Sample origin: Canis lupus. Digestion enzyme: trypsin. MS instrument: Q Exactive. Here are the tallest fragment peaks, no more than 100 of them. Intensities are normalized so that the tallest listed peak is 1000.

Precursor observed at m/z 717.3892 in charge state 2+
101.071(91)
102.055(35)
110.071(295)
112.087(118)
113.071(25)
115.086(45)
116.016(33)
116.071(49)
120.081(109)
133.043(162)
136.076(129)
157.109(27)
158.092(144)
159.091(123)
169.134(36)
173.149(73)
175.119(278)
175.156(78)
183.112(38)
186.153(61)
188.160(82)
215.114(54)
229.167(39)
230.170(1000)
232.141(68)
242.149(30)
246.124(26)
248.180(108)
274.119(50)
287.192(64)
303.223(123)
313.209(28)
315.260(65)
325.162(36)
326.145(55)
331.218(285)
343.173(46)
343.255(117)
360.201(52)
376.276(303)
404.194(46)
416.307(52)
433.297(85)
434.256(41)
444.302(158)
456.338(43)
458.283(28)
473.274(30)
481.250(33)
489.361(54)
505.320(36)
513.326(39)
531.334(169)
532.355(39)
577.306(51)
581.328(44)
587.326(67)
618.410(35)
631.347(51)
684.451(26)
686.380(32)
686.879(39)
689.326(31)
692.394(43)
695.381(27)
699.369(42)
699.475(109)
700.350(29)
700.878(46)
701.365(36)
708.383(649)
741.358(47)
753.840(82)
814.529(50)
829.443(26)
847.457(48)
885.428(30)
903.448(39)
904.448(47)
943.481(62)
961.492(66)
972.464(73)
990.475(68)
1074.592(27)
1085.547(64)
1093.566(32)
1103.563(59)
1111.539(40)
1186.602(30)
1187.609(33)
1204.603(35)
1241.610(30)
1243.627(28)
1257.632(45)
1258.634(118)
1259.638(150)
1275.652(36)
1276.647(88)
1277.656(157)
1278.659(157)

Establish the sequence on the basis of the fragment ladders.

The precursor at m/z 717.3892, charge 2+, has a neutral mass of 1432.764 Da.

y series, C-terminal end first, starting from the mass of water plus a proton (19.018):
y1 175.119: +156.101 = R
y2 232.141: +57.022 = G
y3 360.201: +128.060 = Q
y4 473.274: +113.073 = L/I
y5 587.326: +114.052 = N
y6 701.365: +114.039 = N
y(n) 903.448: +202.083 = maybe A + M, or T + T; order not shown
y(n) 990.475: +87.027 = S
y(n) 1103.563: +113.088 = L/I
Beyond the last y ion, up to the whole peptide (MH+): 330.21 = T with the terminal +229.16

Start at 1.007 (a proton) and follow the b series from the N-terminus:
b1 331.218: +330.211 = T with the terminal +229.16
b2 444.302: +113.084 = L/I
b3 531.334: +87.032 = S
b5 847.457: +316.123 = maybe C(+57.02) + R; order not shown
b6 961.492: +114.035 = N
b7 1074.592: +113.100 = L/I
Delta (MH+ - H2O - last b): 341.17 = a gap, not read here

Result: [+229.1629]-TLS{202.083}NNLQGR, incomplete where a mass is shown. Any L could be I.

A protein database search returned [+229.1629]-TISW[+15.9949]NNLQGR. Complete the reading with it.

202.083: W[+15.9949], 202.074 by calculation
Its calculated mass is 1432.763 Da, and the precursor gives 1432.764.

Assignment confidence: 90%
Annotation: imm Q = 101.07, imm R-NH3 = 112.09, y1-H2O+ = 157.11, y1-NH3+ = 158.09, imm W = 159.09, y1+ = 175.12, y2-NH3+ = 215.11, tag ion = 230.17, y2+ = 232.14, a1+ = 303.22, b1+ = 331.22, y3-NH3+ = 343.17, y3+ = 360.20, a2+ = 416.31, b2+ = 444.30, y4+ = 473.27, b3-H2O+ = 513.33, b3+ = 531.33, y5+ = 587.33, y6+ = 701.37, precursor-H2O++ = 708.38, b5-H2O+ = 829.44, b5+ = 847.46, y7+ = 903.45, b6-H2O+ = 943.48, b6+ = 961.49, y8-H2O+ = 972.46, y8+ = 990.48, b7+ = 1074.59, y9-H2O+ = 1085.55, y9+ = 1103.56, b9+ = 1259.64